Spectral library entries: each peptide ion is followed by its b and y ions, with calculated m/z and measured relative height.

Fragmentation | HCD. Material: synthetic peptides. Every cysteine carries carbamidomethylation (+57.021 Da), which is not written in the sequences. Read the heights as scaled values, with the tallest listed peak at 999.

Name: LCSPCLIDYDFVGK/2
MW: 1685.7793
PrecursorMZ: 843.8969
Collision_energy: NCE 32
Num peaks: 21
147.113 114 y1
204.134 714 y2
274.122 904 b2
303.203 366 y3
361.154 264 b3
450.271 402 y4
458.207 274 b4
565.298 244 y5
615.297 50 y10²⁺
618.237 78 b5
663.824 731 y11²⁺
707.340 113 y12²⁺
728.361 550 y6
731.321 60 b6
843.388 953 y7
956.472 860 y8
1069.556 575 y9
1229.587 386 y10
1326.640 999 y11
1413.672 528 y12
1573.703 18 y13

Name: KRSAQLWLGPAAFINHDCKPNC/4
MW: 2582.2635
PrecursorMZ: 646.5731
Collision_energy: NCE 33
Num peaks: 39
143.105 6 b2²⁺
179.048 999 y1
191.115 23 b5³⁺
285.203 41 b2
286.169 20 b5²⁺
293.091 128 y2
342.711 182 b6²⁺
390.144 907 y3
427.247 164 b12³⁺
435.751 401 b7²⁺
443.272 35 b4
465.681 52 y7²⁺
492.293 291 b8²⁺
515.231 272 y13³⁺
518.239 69 y4
520.804 155 b9²⁺
522.703 66 y8²⁺
534.238 19 y14³⁺
571.331 245 b5
579.245 59 y9²⁺
640.367 33 b12²⁺
652.779 139 y10²⁺
678.270 117 y5
684.415 356 b6
688.298 213 y11²⁺
713.901 14 b13²⁺
723.816 162 y12²⁺
772.343 302 y13²⁺
793.297 109 y6
800.853 550 y14²⁺
857.395 194 y15²⁺
870.494 218 b7
930.356 74 y7
950.435 28 y16²⁺
983.578 61 b8
1040.600 76 b9
1044.399 115 y8
1157.483 49 y9
1304.551 29 y10

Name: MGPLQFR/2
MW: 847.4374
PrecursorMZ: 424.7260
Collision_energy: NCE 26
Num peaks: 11
175.119 51 y1
189.069 99 b2
286.122 43 b3
322.187 124 y2
330.695 999 y5²⁺
359.206 267 y6²⁺
450.246 244 y3
527.265 18 b5
563.330 174 y4
660.383 262 y5
717.404 592 y6

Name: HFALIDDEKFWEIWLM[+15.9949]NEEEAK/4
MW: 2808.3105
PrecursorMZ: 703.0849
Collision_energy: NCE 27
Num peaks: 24
147.113 115 y1
218.150 174 y2
285.135 147 b2
347.193 83 y3
433.682 101 y7²⁺
469.256 145 b4
476.235 106 y4
490.224 307 y8²⁺
582.340 222 b5
583.263 310 y9²⁺
605.278 125 y5
608.803 90 b10²⁺
697.367 185 b6
701.843 76 b11²⁺
719.321 500 y6
766.364 683 b12²⁺
812.394 82 b7
822.906 999 b13²⁺
866.356 894 y7
915.946 421 b14²⁺
941.436 163 b8
972.488 126 b15²⁺
979.440 530 y8
1165.519 178 y9

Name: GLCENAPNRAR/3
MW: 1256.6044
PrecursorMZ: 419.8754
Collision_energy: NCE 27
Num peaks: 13
171.113 45 b2
175.119 20 y1
246.156 5 y2
258.654 1 y4²⁺
307.180 27 y5²⁺
331.143 13 b3
342.699 27 y6²⁺
399.720 128 y7²⁺
464.241 204 y8²⁺
544.257 999 y9²⁺
613.353 6 y5
684.390 2 y6
798.433 2 y7

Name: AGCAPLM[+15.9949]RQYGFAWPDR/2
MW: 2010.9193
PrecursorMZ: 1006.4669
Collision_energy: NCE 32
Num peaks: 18
175.119 999 y1
289.096 191 b3
360.134 61 b4
387.199 417 y3
570.267 32 y9²⁺
570.270 32 b6
573.278 146 y4
644.315 88 y5
648.318 80 y10²⁺
720.332 35 b13²⁺
791.383 62 y6
826.904 65 y13²⁺
848.405 124 y7
1001.466 34 b9
1011.468 89 y8
1139.527 143 y9
1439.656 36 b13
1837.815 56 b16

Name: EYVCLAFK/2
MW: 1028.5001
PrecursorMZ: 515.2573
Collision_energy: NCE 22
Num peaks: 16
147.113 153 y1
293.113 123 b2
294.181 248 y2
319.670 92 y5²⁺
365.218 376 y3
369.204 459 y6²⁺
392.182 19 b3
450.736 44 y7²⁺
478.302 314 y4
552.212 2 b4
638.333 999 y5
665.296 2 b5
736.333 8 b6
737.401 501 y6
883.402 6 b7
900.465 19 y7

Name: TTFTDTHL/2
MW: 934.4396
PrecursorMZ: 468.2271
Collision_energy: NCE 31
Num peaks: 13
132.102 12 y1
203.103 634 b2
269.161 662 y2
367.179 50 y6²⁺
370.208 481 y3
417.703 9 y7²⁺
451.219 7 b4
485.235 257 y4
566.246 21 b5
586.283 724 y5
667.293 7 b6
733.352 999 y6
834.399 103 y7

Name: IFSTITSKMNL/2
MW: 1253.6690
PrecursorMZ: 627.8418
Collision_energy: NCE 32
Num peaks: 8
132.102 348 y1
261.160 999 b2
505.273 325 b9²⁺
505.280 325 y4
693.360 967 y6
806.444 422 y7
994.524 836 y9
1141.592 196 y10

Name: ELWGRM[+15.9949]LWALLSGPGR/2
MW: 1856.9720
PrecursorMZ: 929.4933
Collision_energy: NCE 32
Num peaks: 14
175.119 863 y1
243.134 323 b2
386.215 367 y4
473.247 576 y5
642.336 367 b5
699.415 932 y7
770.452 314 y8
808.430 292 y14²⁺
864.972 425 y15²⁺
902.455 582 b7
956.531 999 y9
1069.615 770 y10
1088.535 519 b8
1385.740 363 b11

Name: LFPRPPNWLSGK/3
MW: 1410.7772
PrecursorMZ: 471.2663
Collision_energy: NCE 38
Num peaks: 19
147.113 495 y1
204.134 667 y2
261.160 174 b2
291.166 999 y3
352.690 15 y6²⁺
358.213 51 b3
401.216 40 y7²⁺
404.250 200 y4
449.743 86 y8²⁺
527.793 74 y9²⁺
561.316 18 b9²⁺
576.320 770 y10²⁺
590.330 87 y5
649.854 46 y11²⁺
704.373 72 y6
801.425 95 y7
898.478 500 y8
1008.541 24 b8
1054.579 24 y9